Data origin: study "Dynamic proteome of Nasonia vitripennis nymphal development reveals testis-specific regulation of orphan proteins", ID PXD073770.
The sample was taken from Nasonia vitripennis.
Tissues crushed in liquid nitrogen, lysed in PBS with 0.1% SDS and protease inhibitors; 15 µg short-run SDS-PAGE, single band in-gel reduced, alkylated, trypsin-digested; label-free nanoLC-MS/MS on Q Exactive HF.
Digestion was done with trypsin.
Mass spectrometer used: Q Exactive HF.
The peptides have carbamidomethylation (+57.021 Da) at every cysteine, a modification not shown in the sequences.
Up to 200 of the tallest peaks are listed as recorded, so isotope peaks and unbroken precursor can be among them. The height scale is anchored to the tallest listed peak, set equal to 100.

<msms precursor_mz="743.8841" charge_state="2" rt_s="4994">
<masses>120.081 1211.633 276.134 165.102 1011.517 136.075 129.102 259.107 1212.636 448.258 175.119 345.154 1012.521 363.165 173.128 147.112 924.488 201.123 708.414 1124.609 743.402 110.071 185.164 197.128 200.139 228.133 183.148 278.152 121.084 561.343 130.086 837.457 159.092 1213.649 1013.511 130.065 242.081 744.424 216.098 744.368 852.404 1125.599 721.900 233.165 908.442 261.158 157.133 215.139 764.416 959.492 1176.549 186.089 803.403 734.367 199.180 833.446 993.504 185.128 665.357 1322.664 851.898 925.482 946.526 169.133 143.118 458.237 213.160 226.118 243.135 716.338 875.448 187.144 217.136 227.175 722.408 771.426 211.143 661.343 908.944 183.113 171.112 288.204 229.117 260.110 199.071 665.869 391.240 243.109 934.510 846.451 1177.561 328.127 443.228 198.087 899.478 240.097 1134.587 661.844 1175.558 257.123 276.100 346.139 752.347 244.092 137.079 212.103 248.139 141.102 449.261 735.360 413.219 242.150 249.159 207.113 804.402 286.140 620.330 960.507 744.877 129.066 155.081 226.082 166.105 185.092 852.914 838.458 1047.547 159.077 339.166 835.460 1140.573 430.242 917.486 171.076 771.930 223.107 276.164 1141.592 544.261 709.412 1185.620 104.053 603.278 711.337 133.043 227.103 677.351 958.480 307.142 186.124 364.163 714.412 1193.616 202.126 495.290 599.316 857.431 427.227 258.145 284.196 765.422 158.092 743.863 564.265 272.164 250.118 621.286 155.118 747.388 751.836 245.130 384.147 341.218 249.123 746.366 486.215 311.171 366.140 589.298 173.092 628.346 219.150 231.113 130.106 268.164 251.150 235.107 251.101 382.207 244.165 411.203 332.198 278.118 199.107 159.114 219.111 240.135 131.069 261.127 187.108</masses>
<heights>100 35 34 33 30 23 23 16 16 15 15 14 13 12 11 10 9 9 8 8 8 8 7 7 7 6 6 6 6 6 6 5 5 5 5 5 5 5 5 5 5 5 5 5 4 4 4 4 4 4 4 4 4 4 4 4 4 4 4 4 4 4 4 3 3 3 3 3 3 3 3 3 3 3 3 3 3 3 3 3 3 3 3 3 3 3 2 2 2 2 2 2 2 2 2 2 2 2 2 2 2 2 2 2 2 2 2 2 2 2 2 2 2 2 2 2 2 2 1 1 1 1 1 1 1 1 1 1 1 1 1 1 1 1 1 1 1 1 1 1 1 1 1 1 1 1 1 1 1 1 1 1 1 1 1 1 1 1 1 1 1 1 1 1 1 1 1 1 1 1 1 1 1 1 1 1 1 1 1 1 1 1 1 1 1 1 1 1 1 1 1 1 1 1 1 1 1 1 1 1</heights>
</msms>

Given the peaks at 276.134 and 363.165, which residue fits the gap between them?
Between the peaks lies a gap of 87.031, matching serine (S), for which the residue mass is 87.032.

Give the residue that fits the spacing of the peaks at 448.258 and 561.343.
For a gap of 113.085, the match is leucine or isoleucine (L/I), with residue mass 113.084.

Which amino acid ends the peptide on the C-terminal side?
Residue: lysine (K).

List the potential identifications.
FQSISSEFLGLMK (near certain, 99%)

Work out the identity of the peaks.
immonium F at 120.08, y11 at 1211.63, b2 at 276.13, y9 at 1011.52, y1-H2O at 129.10, b2-NH3 at 259.11, y11 iso1 at 1212.64, y4 at 448.26, b3-H2O at 345.15, y9 iso1 at 1012.52, b3 at 363.17, internal-SI-CO at 173.13, y1 at 147.11, y8 at 924.49, internal-SI at 201.12, y6 at 708.41, y10 at 1124.61, y2 at 278.15, immonium F iso1 at 121.08, y5 at 561.34, y1-NH3 at 130.09, y7 at 837.46, y11 iso2 at 1213.65, internal-QS at 216.10, internal-FL-CO at 233.17, internal-FL at 261.16, y9-H2O at 993.50, internal-LG-CO at 143.12, b4-H2O at 458.24, internal-LM-CO at 217.14, y12-H2O++ at 661.34, internal-SI-H2O at 183.11, internal-LG at 171.11, b2-NH3 iso1 at 260.11, y3 at 391.24, internal-QS-H2O at 198.09, y12-H2O++ iso1 at 661.84, b3-NH3 at 346.14, a2 at 248.14, y4 iso1 at 449.26, parent-NH3++ at 735.36, y7 iso1 at 838.46, y6 iso1 at 709.41, immonium M at 104.05, y11-H2O at 1193.62, internal-SI iso1 at 202.13, internal-LGL at 284.20, internal-LM at 245.13, y1-H2O iso1 at 130.11, y2-NH3 at 261.13

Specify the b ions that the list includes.
b2 and b3.

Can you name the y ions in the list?
y1, y2, y3, y4, y5, y6, y7, y8, y9, y10 and y11.

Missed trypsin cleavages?
None present.